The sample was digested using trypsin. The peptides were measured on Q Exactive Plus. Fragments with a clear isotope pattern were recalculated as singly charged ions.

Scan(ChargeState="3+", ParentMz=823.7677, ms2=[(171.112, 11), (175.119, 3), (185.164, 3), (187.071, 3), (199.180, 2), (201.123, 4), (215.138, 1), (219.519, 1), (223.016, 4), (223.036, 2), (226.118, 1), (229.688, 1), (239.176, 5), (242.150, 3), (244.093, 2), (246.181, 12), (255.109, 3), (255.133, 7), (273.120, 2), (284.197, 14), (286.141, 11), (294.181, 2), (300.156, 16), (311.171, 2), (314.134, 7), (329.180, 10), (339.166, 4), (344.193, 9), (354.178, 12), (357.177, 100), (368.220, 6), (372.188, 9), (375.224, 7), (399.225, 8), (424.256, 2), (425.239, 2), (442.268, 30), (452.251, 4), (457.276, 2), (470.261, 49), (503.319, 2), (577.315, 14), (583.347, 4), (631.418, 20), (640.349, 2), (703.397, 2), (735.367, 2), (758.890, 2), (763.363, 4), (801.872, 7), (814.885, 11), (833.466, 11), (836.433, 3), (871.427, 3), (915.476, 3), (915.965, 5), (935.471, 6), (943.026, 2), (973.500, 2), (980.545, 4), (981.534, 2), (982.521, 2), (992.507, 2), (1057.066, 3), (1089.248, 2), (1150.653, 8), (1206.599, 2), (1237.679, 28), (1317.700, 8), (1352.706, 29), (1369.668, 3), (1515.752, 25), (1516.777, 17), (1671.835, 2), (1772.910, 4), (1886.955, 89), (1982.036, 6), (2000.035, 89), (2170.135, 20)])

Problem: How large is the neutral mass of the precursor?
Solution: Take the m/z, subtract 1.00728, multiply what remains by 3, and you get 2468.281 Da.

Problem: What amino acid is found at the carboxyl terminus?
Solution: Lysine (K).

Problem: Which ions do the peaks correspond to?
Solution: {"y2 +VK": 246.181, "y3 +E": 375.224, "y4 +K": 503.319, "y5 +K": 631.418, "y7 +SD": 833.466, "y8 +F": 980.545, "y10 +GL": 1150.653, "y11 +S": 1237.679, "y12 +D": 1352.706, "y13 +Y": 1515.752, "y15^2 +GV": 836.433, "y16 +T": 1772.910, "y17^2 +G": 915.476, "y18 +G": 1886.955, "y19 +I": 2000.035, "y20^2 +I": 1057.066, "y21 +G": 2170.135, "b2 +AD": 187.071, "b3 +I": 300.156, "b4 +G": 357.177, "b5 +I": 470.261, "b6 +I": 583.347, "y18-NH3^2": 935.471, "y19-H2O": 1982.036, "b4-H2O": 339.166, "b5-H2O": 452.251, "a4": 329.180, "a5": 442.268, "IG internal": 171.112, "GGTG internal": 273.120, "IGI internal": 284.197, "DIG internal": 286.141, "DIGI internal": 399.225}

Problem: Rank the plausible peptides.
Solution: ADIGIIGGTGVYDSGLFSDKKEVK (confidence 99%)